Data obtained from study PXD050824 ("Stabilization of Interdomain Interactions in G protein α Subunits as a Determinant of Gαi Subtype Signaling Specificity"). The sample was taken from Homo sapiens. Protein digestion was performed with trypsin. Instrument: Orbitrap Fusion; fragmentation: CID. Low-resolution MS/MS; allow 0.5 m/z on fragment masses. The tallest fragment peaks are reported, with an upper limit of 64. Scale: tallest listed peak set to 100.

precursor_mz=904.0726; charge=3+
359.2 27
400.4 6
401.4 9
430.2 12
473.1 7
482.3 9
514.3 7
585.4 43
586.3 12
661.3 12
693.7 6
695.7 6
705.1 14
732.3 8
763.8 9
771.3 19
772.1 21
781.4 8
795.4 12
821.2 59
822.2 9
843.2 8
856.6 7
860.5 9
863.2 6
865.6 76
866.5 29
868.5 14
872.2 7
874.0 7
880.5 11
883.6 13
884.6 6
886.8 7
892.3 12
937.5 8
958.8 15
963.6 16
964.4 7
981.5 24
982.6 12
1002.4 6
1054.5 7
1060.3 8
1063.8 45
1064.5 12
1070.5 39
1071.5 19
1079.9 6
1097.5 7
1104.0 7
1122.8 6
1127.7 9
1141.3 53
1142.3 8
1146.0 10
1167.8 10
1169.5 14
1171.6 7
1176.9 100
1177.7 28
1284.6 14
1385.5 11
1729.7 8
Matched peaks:
359.2: y3 +PSR
430.2: y4 +A
795.4: y7 +SDY
1070.5: y9 +C[Carbamidomethyl]D
1169.5: y10 +V
1284.6: y11 +D
1385.5: y12 +T
1729.7: y15 +PC[Carbamidomethyl]S
865.6: y15++
1063.8: y19++
514.3: b2 +[TMT6plex]-HF
585.4: b3 +A
880.5: b6 +PPT
981.5: b7 +T
771.3: b12++
821.2: b13++ +V
958.8: b15++ +C[Carbamidomethyl]D
1141.3: b18++ +SDY
1176.9: b19++ +A
1054.5: y19-H2O++
963.6: b7-H2O
705.1: b11-H2O++
1167.8: b19-H2O++
892.3: y8-H2O or b14-H2O++
586.3: b3 isotope
964.4: b7-H2O isotope
982.6: b7 isotope
1071.5: y9 isotope
Best match: [TMT6plex]-HFAPPTTPC[Carbamidomethyl]STDVC[Carbamidomethyl]DSDYAPSR (almost certain)
Mods: a TMT 6/10/11-plex tag on the N-terminus, carbamidomethylation on C9 and carbamidomethylation on C14 | Formula: C112[13C]4H173N30[15N]O40S2 | Theoretical neutral mass: 2709.2002 Da | Precursor mass error: -1.6 ppm | Matched intensity: 67% | Bond coverage: 11 of 21 | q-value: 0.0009 | From protein: Low-density lipoprotein receptor-related protein 6 (LRP6, O75581) | Protein positions: 1524-1545 | Neutral mass: 2709.196 Da